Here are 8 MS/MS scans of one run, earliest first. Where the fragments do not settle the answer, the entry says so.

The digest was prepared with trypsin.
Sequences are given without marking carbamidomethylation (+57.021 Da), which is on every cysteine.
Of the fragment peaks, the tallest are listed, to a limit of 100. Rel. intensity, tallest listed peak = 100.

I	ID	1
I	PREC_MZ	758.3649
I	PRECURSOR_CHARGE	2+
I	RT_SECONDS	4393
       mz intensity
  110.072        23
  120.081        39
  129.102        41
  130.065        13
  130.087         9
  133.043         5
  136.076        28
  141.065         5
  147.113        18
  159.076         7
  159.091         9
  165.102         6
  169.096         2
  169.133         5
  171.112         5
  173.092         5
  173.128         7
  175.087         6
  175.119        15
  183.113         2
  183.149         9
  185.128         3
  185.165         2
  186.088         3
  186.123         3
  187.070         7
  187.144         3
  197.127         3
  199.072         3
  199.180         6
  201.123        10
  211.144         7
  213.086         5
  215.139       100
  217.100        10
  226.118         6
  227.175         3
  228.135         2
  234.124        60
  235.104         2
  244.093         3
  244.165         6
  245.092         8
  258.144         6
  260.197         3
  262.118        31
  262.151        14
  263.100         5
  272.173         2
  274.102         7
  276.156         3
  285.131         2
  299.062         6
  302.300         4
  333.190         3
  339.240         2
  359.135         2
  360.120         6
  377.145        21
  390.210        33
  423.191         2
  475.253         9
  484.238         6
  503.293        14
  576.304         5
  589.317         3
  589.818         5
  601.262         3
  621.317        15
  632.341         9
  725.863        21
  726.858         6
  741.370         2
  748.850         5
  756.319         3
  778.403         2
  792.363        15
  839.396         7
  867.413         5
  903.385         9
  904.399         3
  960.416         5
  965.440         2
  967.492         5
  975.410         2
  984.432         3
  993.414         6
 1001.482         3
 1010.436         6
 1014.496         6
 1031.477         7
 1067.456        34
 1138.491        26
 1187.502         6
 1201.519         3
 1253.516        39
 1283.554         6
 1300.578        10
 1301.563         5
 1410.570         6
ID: TGDPIKFAFDM(ox)EK via the M+1 peak
Assignment confidence: 90%
Could also be: -
Monoisotopic mass: 1513.7123 Da
Explained intensity: 22%
Residues the ladder does not order: T1-G2, P4-I5, A8-D10
Interpreted peaks: 129.10 is y1-H2O, 120.08 is imm(F), 725.86 is precursor-CH4SO++, 147.11 is y1, 621.32 is y10++, 903.39 is y7, 130.09 is y1-NH3, 274.10 is b3, 159.08 is b2, 839.40 is y7-CH4SO, 1031.48 is y8, 484.24 is b5, 258.14 is y2-H2O, 748.85 is precursor-H2O++, 967.49 is y8-CH4SO, 589.82 is y10-CH4SO++ 13C, 141.07 is b2-H2O, 756.32 is y6, 589.32 is y10-CH4SO++, 276.16 is y2, 423.19 is y3

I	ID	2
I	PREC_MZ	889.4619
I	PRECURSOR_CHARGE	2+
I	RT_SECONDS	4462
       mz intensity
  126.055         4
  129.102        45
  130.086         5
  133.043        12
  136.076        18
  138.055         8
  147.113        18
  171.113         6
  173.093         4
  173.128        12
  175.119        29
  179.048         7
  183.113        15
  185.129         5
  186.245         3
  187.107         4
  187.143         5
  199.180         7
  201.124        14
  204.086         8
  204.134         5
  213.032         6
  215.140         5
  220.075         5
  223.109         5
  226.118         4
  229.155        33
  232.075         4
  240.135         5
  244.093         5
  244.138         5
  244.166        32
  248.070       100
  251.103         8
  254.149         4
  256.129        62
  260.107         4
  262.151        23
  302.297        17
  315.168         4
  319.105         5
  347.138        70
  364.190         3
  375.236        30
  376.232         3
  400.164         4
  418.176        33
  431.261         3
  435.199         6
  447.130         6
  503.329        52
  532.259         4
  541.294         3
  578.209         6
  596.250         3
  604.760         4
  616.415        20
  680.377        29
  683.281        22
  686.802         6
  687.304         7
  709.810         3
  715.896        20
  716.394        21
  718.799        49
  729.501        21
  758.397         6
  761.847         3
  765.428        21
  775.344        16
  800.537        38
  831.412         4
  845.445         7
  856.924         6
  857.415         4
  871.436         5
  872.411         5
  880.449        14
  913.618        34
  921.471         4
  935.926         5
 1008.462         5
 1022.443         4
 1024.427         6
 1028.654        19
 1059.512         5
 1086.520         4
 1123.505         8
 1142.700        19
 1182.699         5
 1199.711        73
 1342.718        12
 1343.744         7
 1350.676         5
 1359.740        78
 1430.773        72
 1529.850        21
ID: SCVACGNDIALIKLSR via the M+1 peak
Assignment confidence: 99%
Could also be: -
Monoisotopic mass: 1775.9022 Da
Explained intensity: 64%
Residues the ladder does not order: none
Interpreted peaks: 248.07 is b2, 1359.74 is y12, 1199.71 is y11, 1430.77 is y13, 347.14 is b3, 503.33 is y4, 800.54 is y7, 913.62 is y8, 418.18 is b4, 375.24 is y3, 175.12 is y1, 680.38 is y12++, 262.15 is y2, 765.43 is y14++, 729.50 is y6, 1529.85 is y14, 716.39 is y13++ 13C, 715.90 is y13++, 616.42 is y5, 1028.65 is y9, 1142.70 is y10, 183.11 is internal LS-H2O, 880.45 is precursor-NH3++, 201.12 is internal LS, 133.04 is imm(C(cam)), 173.13 is internal LS-CO, 1342.72 is y12-NH3, 845.45 is y15++, 447.13 is internal CGND, 578.21 is b5, 171.11 is internal VA, 758.40 is b14++, 1182.70 is y11-NH3, 244.14 is y2-H2O, 220.08 is a2, 185.13 is internal IA, 400.16 is b4-H2O, 232.08 is internal AC, 260.11 is internal CV

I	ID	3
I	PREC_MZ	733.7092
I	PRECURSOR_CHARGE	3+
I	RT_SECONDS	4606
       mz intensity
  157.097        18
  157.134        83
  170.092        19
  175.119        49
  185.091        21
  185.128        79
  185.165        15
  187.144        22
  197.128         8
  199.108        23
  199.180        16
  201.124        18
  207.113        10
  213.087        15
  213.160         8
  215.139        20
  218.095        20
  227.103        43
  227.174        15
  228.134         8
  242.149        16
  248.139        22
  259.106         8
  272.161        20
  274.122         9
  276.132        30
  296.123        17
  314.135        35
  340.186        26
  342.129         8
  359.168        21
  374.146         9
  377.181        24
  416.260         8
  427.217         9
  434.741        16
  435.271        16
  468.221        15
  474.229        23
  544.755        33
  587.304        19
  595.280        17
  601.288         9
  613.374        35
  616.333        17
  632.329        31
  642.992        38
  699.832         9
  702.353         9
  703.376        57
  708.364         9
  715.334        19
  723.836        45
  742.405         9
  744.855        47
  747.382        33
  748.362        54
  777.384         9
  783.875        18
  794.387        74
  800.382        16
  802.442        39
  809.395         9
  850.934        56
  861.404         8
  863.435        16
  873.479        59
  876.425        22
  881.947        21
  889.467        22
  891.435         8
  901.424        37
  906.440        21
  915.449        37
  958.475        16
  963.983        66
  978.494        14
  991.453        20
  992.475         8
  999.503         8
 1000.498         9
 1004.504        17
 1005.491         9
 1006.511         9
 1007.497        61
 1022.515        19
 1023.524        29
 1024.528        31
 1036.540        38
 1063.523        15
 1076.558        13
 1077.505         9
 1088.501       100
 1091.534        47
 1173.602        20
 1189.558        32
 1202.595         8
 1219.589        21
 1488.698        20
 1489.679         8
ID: ALSPEIVGEEHYAVATEVQR via the M+1 peak
Assignment confidence: 99%
Could also be: -
Monoisotopic mass: 2197.1015 Da
Explained intensity: 41%
Residues the ladder does not order: A1-L2, G8-E10, T16-Q19
Interpreted peaks: 157.13 is a2, 185.13 is b2, 794.39 is y14++, 963.98 is y17++, 1007.50 is y18++, 873.48 is y8, 703.38 is y6, 850.93 is y15++, 175.12 is y1, 744.86 is y13++, 802.44 is y7, 1036.54 is y9, 642.99 is y17+++, 915.45 is y16++, 314.14 is internal SPE, 632.33 is y5, 340.19 is internal PEI, 906.44 is y16-H2O++, 1488.70 is y13, 272.16 is b3, 1173.60 is y10, 587.30 is y10++, 296.12 is internal SPE-H2O, 242.15 is internal AVA, 427.22 is internal LSPE

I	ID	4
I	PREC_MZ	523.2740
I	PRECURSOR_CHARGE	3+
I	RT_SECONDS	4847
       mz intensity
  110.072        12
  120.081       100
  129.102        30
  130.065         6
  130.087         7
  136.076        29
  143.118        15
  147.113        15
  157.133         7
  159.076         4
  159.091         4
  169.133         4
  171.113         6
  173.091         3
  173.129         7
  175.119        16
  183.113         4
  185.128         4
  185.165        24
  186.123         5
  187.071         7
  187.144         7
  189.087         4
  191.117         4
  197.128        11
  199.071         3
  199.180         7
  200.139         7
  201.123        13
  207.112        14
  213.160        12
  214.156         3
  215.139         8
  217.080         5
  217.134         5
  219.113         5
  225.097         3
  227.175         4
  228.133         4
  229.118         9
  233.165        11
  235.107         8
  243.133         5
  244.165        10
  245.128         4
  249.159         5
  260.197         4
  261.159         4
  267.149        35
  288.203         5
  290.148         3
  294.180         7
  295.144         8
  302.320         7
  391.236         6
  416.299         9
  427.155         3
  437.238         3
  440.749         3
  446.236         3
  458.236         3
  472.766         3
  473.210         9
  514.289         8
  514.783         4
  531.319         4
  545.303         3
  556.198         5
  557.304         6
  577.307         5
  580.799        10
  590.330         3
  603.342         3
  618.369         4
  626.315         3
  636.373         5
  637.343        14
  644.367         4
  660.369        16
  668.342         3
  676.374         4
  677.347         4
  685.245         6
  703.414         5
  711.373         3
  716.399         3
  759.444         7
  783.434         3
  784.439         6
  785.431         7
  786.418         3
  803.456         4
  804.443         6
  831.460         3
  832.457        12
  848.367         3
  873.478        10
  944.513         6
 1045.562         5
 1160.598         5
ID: no peptide assigned

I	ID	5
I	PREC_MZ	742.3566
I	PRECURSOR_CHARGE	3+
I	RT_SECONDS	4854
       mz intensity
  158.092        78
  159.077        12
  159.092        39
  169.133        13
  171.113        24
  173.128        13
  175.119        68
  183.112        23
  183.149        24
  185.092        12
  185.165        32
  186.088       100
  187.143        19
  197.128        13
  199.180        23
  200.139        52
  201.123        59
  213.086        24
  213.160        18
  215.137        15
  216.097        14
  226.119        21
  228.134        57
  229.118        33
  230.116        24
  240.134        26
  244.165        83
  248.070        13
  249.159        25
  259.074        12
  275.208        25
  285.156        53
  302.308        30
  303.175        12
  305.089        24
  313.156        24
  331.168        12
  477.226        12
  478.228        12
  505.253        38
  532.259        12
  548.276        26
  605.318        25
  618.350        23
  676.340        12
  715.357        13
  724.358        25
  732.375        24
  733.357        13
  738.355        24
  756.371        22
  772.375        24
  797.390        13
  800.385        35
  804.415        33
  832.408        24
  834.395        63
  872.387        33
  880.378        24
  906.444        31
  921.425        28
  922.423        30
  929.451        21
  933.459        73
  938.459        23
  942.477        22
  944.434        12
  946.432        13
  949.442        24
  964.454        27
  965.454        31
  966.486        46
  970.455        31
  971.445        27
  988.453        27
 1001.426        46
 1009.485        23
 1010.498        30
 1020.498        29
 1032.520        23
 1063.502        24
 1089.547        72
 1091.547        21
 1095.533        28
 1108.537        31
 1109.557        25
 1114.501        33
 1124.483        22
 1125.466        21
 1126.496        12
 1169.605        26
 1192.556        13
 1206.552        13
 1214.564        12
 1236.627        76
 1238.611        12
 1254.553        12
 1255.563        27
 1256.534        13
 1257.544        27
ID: NAVEM(ox)EANLFGVVNDTNDKK via the M+1 peak
Assignment confidence: 99%
Could also be: -
Monoisotopic mass: 2223.0478 Da
Explained intensity: 25%
Residues the ladder does not order: N1-A2, E4-M5, E6-A7, N8-L9, N14-D15, T16-D18
Interpreted peaks: 186.09 is b2, 158.09 is a2, 1236.63 is y11, 933.46 is y8, 1089.55 is y10, 834.40 is y7, 285.16 is b3, 970.46 is y17++, 988.45 is b9, 605.32 is y5, 275.21 is y2, 832.41 is y15++, 732.38 is y13++, 938.46 is y17-CH4SO++, 1032.52 is y9

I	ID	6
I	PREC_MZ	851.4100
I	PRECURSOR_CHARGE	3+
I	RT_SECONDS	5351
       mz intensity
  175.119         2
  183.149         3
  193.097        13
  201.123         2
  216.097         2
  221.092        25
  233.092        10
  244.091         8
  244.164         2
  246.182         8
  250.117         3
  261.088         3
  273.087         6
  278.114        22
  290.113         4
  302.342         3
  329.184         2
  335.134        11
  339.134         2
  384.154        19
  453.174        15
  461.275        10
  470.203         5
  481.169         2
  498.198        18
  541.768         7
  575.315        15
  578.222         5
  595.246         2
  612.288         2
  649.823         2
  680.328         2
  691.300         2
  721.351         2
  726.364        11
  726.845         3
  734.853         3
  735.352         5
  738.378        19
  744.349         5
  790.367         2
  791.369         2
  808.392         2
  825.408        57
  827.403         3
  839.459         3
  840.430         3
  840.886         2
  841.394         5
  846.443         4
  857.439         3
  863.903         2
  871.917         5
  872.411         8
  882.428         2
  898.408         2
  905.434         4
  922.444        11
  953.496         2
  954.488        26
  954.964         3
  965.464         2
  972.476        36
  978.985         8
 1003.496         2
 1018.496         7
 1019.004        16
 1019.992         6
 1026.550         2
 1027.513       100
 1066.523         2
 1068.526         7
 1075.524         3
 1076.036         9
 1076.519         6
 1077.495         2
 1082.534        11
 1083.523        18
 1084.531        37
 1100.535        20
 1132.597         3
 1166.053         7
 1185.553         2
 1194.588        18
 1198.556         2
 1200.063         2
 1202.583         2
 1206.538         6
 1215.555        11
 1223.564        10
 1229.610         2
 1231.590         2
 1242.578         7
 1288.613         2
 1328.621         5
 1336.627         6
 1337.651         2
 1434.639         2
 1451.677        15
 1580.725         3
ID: YYTSKINSHEDLENLTTYGFR via the M+1 peak
Assignment confidence: 98%
Could also be: -
Monoisotopic mass: 2550.2027 Da
Explained intensity: 27%
Taxon: Homo sapiens
Residues the ladder does not order: Y2-S4, K5-I6, S8-E10, D11-L12, L15-T16, T17-F20
Interpreted peaks: 1084.53 is y9-NH3 13C, 1100.54 is y9, 738.38 is b6-H2O, 1194.59 is y20++, 1083.52 is y9-NH3, 1019.00 is y17++, 1451.68 is b12, 1082.53 is y9-H2O, 726.36 is y6-H2O, 1223.56 is b10, 541.77 is y9-H2O++, 1076.52 is b9-H2O, 1206.54 is b10-NH3, 841.39 is y14++, 1580.73 is b13, 840.43 is y7-NH3, 857.44 is y7, 954.96 is b16++, 953.50 is y8-H2O, 612.29 is b10++, 1434.64 is b12-NH3, 1185.55 is y20-H2O++, 1077.50 is b9-NH3, 175.12 is y1, 898.41 is y15++, 329.18 is internal NLT

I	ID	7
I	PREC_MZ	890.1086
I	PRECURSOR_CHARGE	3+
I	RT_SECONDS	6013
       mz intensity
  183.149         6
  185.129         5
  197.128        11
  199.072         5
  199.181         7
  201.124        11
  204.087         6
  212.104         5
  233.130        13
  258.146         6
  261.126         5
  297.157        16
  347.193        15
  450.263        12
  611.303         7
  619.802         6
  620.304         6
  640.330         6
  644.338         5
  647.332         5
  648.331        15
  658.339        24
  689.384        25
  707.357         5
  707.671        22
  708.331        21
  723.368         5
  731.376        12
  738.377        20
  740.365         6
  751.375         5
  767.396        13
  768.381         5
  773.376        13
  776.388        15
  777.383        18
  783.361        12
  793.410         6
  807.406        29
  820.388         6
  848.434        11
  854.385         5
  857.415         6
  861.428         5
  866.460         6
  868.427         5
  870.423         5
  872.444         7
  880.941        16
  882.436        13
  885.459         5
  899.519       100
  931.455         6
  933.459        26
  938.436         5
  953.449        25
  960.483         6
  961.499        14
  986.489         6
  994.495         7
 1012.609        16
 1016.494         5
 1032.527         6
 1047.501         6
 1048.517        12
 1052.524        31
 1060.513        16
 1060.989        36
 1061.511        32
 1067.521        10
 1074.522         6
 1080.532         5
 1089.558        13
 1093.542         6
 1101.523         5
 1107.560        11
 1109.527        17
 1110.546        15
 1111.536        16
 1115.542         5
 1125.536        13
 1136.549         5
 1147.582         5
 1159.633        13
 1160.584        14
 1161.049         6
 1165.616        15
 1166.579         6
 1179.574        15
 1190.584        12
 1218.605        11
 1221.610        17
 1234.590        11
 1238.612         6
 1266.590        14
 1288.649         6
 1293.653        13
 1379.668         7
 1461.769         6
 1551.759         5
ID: GFKSDIEIAQECEM(ox)LPITQIAEK via the M+2 peak
Assignment confidence: 90%
Could also be: -
Monoisotopic mass: 2665.2979 Da
Explained intensity: 23%
Residues the ladder does not order: G1-I6, I8-A9, C12-E13, P16-I17, T18-I20, A21-K23
Interpreted peaks: 899.52 is y8, 689.38 is y6, 777.38 is b7, 1012.61 is y9, 347.19 is y3, 648.33 is b6, 961.50 is b9, 1159.63 is y10, 1089.56 is b10, 450.26 is y8++, 1218.61 is b11, 872.44 is b8-H2O, 258.15 is y2-H2O, 1115.54 is y19-NH3++

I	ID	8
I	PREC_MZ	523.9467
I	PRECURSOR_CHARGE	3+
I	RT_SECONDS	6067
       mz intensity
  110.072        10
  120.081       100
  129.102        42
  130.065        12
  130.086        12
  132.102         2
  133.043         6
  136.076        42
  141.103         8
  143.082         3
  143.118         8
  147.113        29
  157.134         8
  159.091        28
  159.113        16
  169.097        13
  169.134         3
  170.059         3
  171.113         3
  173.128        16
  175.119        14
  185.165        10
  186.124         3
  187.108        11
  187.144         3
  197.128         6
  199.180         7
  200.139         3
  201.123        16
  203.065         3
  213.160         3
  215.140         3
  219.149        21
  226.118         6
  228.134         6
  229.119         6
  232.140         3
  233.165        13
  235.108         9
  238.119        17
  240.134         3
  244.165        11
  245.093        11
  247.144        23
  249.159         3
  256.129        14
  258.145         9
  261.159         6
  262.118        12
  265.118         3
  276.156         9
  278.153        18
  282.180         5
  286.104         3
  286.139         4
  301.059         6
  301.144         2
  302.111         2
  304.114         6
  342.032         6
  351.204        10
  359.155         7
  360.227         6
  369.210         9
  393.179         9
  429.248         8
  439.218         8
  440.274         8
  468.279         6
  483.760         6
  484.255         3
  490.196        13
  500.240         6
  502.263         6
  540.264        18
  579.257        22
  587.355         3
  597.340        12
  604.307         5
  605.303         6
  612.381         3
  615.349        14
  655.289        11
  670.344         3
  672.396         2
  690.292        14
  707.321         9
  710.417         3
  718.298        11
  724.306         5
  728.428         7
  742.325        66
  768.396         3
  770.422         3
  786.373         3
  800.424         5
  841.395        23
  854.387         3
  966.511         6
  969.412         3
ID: VFIPASLVSDTYEK via the M+1 peak
Assignment confidence: 99%
Could also be: -
Monoisotopic mass: 1567.8134 Da
Explained intensity: 62%
Residues the ladder does not order: V1-F2, P4-S6
Interpreted peaks: 120.08 is imm(F), 742.33 is y6, 129.10 is y1-H2O, 136.08 is imm(Y), 147.11 is y1, 841.40 is y7, 247.14 is b2, 219.15 is a2, 540.26 is y4, 238.12 is internal PAS-H2O, 173.13 is internal SL-CO, 159.11 is internal VS-CO, 201.12 is internal SL, 615.35 is b6, 256.13 is internal PAS, 169.10 is internal PA, 233.17 is internal FI-CO, 130.09 is y1-NH3, 597.34 is b6-H2O, 655.29 is y5, 187.11 is internal VS, 185.17 is internal LV-CO, 258.15 is y2-H2O, 369.21 is internal IPAS, 276.16 is y2, 141.10 is internal PA-CO, 429.25 is internal FIPA, 439.22 is y3, 728.43 is b7, 605.30 is y11++, 468.28 is internal PASLV, 261.16 is internal FI, 304.11 is internal SDT, 360.23 is b3, 282.18 is internal IPA, 724.31 is y6-H2O, 265.12 is internal TY, 710.42 is b7-H2O, 213.16 is internal LV, 286.10 is internal SDT-H2O, 203.07 is internal SD, 587.36 is a6